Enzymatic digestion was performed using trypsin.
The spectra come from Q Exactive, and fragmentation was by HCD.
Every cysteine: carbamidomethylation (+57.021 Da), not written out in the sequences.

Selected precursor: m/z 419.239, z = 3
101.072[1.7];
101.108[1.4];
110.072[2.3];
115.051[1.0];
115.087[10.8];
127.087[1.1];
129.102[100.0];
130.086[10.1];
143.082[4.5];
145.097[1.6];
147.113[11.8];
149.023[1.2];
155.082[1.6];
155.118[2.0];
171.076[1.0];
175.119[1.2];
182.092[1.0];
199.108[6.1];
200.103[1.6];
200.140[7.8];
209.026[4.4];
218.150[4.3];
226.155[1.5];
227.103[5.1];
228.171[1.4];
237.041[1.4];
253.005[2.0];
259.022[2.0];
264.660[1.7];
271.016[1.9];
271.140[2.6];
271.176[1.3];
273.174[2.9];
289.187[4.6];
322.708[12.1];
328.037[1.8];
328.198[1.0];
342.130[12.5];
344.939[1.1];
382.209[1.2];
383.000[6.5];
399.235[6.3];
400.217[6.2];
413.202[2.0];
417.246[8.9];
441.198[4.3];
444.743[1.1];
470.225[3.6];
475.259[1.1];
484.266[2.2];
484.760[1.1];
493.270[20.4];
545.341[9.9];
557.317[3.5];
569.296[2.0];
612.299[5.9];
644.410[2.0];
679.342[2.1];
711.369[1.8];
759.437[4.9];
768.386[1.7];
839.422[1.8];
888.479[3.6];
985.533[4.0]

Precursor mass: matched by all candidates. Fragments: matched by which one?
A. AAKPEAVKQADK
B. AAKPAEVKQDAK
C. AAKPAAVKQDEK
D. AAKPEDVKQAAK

Final answer: D, AAKPEDVKQAAK.

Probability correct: 0.99
Peak assignments:
* 101.072 = immonium Q
* 101.108 = immonium K
* 115.087 = a2+
* 127.087 = b3-H2O++
* 129.102 = y1-H2O+
* 130.086 = y1-NH3+
* 143.082 = b2+
* 145.097 = y3++
* 147.113 = y1+
* 199.108 = PE-CO internal
* 200.103 = QA internal
* 200.140 = y2-H2O+
* 218.150 = y2+
* 226.155 = KP internal
* 227.103 = PE internal
* 228.171 = VK internal
* 264.660 = y5-NH3++
* 271.140 = QAA internal
* 271.176 = b3+
* 273.174 = y5++
* 289.187 = y3+
* 322.708 = y6++
* 328.198 = KQA internal
* 342.130 = PED internal
* 399.235 = y4-H2O+
* 400.217 = y4-NH3+
* 417.246 = y4+
* 441.198 = PEDV internal
* 444.743 = y8++
* 470.225 = KPED internal
* 475.259 = b9-H2O++
* 484.266 = b9++
* 484.760 = y9-NH3++
* 493.270 = y9++
* 545.341 = y5+
* 557.317 = y10++
* 569.296 = PEDVK internal
* 612.299 = b6+
* 644.410 = y6+
* 711.369 = b7+
* 759.437 = y7+
* 888.479 = y8+
* 985.533 = y9+